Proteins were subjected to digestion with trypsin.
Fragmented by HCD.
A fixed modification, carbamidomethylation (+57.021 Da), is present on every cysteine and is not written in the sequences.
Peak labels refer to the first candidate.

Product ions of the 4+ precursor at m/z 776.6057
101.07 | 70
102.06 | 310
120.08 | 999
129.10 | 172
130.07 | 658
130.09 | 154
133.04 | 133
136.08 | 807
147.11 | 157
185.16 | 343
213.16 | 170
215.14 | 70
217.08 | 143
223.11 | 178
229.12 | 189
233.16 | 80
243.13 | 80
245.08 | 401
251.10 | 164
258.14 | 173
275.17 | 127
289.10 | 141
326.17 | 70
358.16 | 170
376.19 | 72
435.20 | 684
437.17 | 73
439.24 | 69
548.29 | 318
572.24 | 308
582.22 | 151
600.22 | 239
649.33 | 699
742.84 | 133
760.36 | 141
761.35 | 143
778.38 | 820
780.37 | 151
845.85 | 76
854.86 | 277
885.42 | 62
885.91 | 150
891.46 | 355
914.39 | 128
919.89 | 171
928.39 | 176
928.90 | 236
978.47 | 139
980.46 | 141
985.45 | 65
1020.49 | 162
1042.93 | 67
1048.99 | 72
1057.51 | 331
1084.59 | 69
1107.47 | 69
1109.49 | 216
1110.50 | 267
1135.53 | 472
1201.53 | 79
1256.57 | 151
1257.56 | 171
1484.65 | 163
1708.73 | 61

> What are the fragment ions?
101.07 = imm(Q), 102.06 = imm(E), 120.08 = imm(F), 129.10 = y1-H2O, 130.09 = y1-NH3, 133.04 = imm(C(cam)), 136.08 = imm(Y), 147.11 = y1, 215.14 = int(TL), 217.08 = int(SE), 223.11 = a2, 229.12 = int(ID), 243.13 = int(EL), 245.08 = int(DE), 251.10 = b2, 258.14 = y2-NH3, 275.17 = y2, 289.10 = int(CQ), 358.16 = int(IDE), 376.19 = int(FID), 435.20 = y3, 437.17 = b4, 439.24 = int(PGQR), 548.29 = y4, 582.22 = b5-H2O, 600.22 = b5, 649.33 = y5, 760.36 = y6-H2O, 761.35 = y6-NH3, 778.38 = y6, 845.85 = b15-H2O²⁺, 854.86 = b15²⁺, 891.46 = y7, 919.89 = b16-NH3²⁺, 928.39 = b16²⁺, 928.90 = b16²⁺ 13C, 1020.49 = y8, 1135.53 = y9, 1201.53 = b10, 1708.73 = b15

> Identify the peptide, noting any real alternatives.
YSEGYPGQRYYGGTEFIDELETLCQK (99%)

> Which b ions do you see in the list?
b2, b4, b5, b10, b15 and b16.

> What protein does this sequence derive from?
Serine hydroxymethyltransferase, cytosolic (SHMT1, P34896), residues 73 to 98.

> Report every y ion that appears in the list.
y1, y2, y3, y4, y5, y6, y7, y8 and y9.